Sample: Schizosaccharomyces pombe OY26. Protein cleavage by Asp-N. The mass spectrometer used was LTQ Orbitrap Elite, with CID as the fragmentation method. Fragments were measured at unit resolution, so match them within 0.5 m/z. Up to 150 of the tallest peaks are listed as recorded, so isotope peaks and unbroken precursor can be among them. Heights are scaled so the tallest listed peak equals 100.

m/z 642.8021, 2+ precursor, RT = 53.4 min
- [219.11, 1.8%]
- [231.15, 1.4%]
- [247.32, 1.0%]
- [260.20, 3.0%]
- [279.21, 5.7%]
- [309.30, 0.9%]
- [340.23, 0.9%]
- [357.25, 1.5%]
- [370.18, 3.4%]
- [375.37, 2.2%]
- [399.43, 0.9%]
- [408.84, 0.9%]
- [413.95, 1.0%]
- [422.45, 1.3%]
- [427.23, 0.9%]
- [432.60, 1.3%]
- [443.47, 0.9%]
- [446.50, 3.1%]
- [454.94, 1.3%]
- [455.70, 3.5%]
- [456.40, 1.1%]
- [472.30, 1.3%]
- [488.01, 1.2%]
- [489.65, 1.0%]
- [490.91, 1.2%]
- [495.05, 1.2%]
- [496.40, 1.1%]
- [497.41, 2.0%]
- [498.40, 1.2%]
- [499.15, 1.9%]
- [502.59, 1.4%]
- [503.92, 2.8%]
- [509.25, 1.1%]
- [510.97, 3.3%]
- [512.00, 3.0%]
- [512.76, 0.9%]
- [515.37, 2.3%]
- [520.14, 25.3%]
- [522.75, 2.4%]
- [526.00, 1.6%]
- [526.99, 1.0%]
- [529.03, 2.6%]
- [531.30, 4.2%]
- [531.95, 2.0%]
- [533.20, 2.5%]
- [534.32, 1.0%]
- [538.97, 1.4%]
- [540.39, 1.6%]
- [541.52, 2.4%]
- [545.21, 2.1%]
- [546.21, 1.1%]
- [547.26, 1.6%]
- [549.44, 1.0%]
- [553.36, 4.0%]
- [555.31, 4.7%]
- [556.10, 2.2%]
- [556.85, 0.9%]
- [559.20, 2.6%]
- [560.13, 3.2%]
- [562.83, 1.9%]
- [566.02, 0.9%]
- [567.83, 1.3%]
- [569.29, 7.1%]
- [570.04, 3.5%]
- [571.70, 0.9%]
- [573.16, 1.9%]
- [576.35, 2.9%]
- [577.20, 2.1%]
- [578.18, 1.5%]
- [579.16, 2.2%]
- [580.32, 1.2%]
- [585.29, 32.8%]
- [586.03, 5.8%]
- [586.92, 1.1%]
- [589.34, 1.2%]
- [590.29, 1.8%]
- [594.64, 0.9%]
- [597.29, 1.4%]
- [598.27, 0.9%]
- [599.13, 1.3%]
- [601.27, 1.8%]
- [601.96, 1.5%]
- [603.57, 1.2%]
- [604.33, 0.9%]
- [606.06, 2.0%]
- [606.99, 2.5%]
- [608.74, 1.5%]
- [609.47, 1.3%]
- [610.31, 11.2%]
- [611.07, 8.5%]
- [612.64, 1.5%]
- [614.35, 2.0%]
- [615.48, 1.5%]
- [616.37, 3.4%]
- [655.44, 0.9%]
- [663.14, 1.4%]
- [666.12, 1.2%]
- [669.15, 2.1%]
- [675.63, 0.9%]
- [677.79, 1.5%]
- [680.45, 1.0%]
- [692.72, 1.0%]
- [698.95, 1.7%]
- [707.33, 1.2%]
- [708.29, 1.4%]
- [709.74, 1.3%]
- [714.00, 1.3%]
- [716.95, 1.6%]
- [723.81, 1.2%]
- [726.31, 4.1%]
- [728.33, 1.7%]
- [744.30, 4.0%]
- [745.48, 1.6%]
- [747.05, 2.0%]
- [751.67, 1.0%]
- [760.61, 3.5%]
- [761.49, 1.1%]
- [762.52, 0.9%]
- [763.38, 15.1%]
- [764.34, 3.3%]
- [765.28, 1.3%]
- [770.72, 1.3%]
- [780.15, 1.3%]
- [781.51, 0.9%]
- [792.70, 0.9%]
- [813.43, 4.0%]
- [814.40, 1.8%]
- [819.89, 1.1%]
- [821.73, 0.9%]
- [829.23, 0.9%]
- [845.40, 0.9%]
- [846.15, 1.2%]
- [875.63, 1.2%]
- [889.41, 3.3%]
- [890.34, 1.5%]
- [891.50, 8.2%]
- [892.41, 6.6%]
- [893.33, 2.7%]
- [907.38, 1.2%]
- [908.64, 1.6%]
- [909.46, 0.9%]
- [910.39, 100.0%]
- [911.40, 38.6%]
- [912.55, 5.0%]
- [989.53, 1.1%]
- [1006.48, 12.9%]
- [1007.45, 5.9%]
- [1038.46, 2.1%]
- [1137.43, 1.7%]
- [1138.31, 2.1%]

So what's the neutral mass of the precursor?
Using (m/z − 1.00728) × 2, the mass is 1283.590 Da.

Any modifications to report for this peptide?
No, none to report.

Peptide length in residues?
Number of residues: 11.

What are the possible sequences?
DMKPSGKYVME (99%)

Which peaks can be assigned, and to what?
* 279.21 = y2
* 455.70 = y8^2
* 520.14 = y9^2
* 559.20 = b5
* 585.29 = y10^2
* 616.37 = b6
* 744.30 = b7
* 745.48 = b7 iso1
* 813.43 = y7
* 814.40 = y7 iso1
* 889.41 = b8-H2O
* 910.39 = y8
* 911.40 = y8 iso1
* 1006.48 = b9
* 1007.45 = b9 iso1
* 1038.46 = y9

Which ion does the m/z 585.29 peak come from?
The m/z 585.29 peak is y10^2, meaning the last 10 residues (MKPSGKYVME), charge 2+.

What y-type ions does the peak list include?
y2, y7, y8, y9 and y10.

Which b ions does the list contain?
b5, b6, b7 and b9.

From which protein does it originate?
Dihydroxy-acid dehydratase, mitochondrial (SPAC17G8.06c, Q10318), residues 343 to 353.